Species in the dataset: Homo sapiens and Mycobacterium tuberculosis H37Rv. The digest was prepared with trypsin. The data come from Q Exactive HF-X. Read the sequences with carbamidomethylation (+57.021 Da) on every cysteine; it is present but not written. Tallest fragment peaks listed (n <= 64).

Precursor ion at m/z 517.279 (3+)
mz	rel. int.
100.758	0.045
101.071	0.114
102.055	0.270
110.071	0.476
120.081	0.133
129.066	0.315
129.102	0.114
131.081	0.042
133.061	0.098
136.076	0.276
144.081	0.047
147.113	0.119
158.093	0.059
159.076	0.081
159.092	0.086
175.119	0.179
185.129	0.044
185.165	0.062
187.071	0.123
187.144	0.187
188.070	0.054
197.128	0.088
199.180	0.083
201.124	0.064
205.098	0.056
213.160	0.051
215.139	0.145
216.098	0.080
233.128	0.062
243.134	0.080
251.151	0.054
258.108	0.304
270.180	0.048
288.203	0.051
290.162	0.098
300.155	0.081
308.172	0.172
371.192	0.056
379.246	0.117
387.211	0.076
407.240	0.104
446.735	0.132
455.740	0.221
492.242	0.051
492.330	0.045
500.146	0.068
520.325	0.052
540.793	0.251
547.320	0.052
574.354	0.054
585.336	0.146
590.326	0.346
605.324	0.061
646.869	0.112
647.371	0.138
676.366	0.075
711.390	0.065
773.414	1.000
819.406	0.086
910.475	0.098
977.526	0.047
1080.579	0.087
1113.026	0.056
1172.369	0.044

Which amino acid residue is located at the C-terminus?
The residue is arginine (R).

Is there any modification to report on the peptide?
None.

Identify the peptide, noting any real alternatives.
AGELVGLHPEATISR
Confidence: 90%

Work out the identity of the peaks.
y1 +R = 175.119, y5 = 547.320, y6 +E = 676.366, y7 +P = 773.414, y7^2+ = 387.211, y8 +H = 910.475, y8^2+ = 455.740, y10 +GL = 1080.579, y10^2+ = 540.793, y11^2+ +V = 590.326, y12^2+ +L = 646.869, y13^2+ +E = 711.390, b2 +AG = 129.066, b3 +E = 258.108, b4 +L = 371.192, y1-NH3 = 158.093, y8-H2O^2+ = 446.735, a2 = 101.071, int. GE-CO = 159.076, int. LV-CO = 185.165, int. GE = 187.071, int. TI-CO = 187.144, int. TI-H2O = 197.128, int. IS = 201.124, int. LV = 213.160, int. TI = 215.139, int. EL = 243.134, int. LH = 251.151, int. LVG = 270.180, int. GEL = 300.155, int. GLH = 308.172, int. VGLH = 407.240, imm. E = 102.055, imm. H = 110.071, y12^2+ M+1 = 647.371

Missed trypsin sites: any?
It has none.